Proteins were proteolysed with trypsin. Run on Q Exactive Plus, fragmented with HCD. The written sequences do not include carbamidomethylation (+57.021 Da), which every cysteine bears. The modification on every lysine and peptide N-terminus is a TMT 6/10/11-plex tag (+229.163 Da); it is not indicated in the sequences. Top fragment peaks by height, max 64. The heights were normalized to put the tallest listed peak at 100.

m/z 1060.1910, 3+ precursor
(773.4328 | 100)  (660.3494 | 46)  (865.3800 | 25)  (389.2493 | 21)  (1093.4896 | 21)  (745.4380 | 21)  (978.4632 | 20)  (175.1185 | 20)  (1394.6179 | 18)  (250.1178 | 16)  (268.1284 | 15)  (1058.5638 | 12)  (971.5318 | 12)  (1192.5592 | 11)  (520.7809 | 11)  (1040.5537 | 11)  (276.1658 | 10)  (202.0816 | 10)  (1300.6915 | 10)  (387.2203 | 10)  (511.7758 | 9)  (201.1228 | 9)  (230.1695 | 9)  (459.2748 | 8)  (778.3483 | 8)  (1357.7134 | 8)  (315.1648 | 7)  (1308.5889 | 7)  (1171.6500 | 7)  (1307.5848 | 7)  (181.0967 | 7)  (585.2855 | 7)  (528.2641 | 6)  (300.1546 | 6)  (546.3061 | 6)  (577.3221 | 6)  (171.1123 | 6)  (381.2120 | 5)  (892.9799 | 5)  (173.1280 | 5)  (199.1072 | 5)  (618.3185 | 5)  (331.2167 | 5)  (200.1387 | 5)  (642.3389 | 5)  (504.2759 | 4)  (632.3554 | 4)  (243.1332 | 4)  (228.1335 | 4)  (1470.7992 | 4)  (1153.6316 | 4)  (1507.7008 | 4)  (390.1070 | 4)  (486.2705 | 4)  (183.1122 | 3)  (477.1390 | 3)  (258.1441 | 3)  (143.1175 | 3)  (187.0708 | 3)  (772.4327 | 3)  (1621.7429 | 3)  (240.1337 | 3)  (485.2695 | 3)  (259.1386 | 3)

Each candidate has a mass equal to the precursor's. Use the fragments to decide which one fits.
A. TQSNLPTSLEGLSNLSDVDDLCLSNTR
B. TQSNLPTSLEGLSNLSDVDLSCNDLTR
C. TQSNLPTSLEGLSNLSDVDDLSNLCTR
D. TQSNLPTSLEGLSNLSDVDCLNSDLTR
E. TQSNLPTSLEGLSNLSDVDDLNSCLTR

Choose B, TQSNLPTSLEGLSNLSDVDLSCNDLTR. b and y ion matches: 20 for A, 25 for B, 20 for C, 22 for D and 21 for E.

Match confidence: 99%
Assignments:
143.1175 → internal GL-CO
171.1123 → internal GL
173.1280 → internal SL-CO
175.1185 → y1+
181.0967 → internal PT-H2O
183.1122 → internal SL-H2O
187.0708 → internal EG
199.1072 → internal PT
200.1387 → internal NL-CO
201.1228 → internal SL
202.0816 → internal SN
228.1335 → internal NL
230.1695 → tag ion
240.1337 → internal GLS-H2O
243.1332 → internal LE
258.1441 → internal GLS
259.1386 → y2-NH3+
276.1658 → y2+
300.1546 → internal LEG
315.1648 → internal SNL
331.2167 → b1+
389.2493 → y3+
390.1070 → internal CND
459.2748 → b2+
477.1390 → internal SCND
486.2705 → y4-H2O+
504.2759 → y4+
528.2641 → internal PTSLE
546.3061 → b3+
585.2855 → internal PTSLEG
618.3185 → y5+
632.3554 → a4+
642.3389 → b4-H2O+
660.3494 → b4+
745.4380 → a5+
773.4328 → b5+
778.3483 → y6+
865.3800 → y7+
971.5318 → b7+
978.4632 → y8+
1040.5537 → b8-H2O+
1058.5638 → b8+
1093.4896 → y9+
1153.6316 → b9-H2O+
1171.6500 → b9+
1192.5592 → y10+
1300.6915 → b10+
1307.5848 → y11+
1308.5889 → y11+ 13C
1357.7134 → b11+
1394.6179 → y12+
1470.7992 → b12+
1507.7008 → y13+
1621.7429 → y14+